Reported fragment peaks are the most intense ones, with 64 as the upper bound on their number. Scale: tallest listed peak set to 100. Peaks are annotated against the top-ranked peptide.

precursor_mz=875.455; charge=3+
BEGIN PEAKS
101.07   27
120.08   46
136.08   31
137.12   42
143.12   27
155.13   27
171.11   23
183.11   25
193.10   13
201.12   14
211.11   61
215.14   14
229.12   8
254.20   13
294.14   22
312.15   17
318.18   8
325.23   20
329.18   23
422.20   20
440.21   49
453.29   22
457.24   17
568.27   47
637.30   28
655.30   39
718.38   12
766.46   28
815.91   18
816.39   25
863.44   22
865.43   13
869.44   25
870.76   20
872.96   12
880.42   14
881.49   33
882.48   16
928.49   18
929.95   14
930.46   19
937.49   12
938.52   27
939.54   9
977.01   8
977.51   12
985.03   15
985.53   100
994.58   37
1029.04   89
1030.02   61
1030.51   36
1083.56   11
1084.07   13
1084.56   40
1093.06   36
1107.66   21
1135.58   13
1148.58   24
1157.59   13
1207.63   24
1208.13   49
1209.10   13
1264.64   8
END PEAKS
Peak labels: 101.07 Imm-Q | 863.44 y15-NH3^2 | 865.43 b8-NH3 | 985.03 y17^2 | 1029.04 b19^2 | 1083.56 y19-H2O^2 | 1084.07 b20-H2O^2 | 1084.56 b20-NH3^2 | 1093.06 b20^2 | 1148.58 b21-NH3^2 | 1207.63 y21^2 | 1208.13 y21^2 M+1
Putative peptide: PLTQ(+0.98)KSEPSLRRGQEPGGHQKHR
Confidence in the match: 0.30
Other possibilities: PLTQKSEPSLRRGQ(+0.98)EPGGHQKHR 0.15; PLTQKSEPSLRRGQEPGGHQ(+0.98)KHR 0.10; DIDTHTHRIGRTGRAGEKGVAYTL 0.05

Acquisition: The origin of the sample is Homo sapiens. Experimental condition: material: breast tumour tissue (FFPE) spiked with super-SILAC mix. Fragmentation: HCD.